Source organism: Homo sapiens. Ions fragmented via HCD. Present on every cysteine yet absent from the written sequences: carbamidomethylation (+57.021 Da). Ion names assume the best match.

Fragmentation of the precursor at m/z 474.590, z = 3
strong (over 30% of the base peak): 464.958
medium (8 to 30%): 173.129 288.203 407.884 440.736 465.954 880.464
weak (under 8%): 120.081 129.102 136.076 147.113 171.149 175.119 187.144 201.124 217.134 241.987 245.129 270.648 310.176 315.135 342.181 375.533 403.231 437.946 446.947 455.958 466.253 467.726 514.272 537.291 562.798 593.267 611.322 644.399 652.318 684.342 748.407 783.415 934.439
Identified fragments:
120.081  immonium F
173.129  a_2
175.119  y_1
201.124  b_2
270.648  y_4++
288.203  y_2
342.181  int PPF
375.533  y_10+++
403.231  y_3
407.884  y_11+++
440.736  y_8++
514.272  y_9++
562.798  y_10++
593.267  int PVSGHD
611.322  y_11++
684.342  y_6
783.415  y_7
880.464  y_8
First choice: SIPPFPVSGHDIR (99%)
Modifications: none | Elemental formula: C65H100N18O18 | Theoretical neutral mass: 1420.7463 Da | Share of listed intensity explained: 38% | Organism: Homo sapiens | Order taken from the database: S1-I2, S8-G9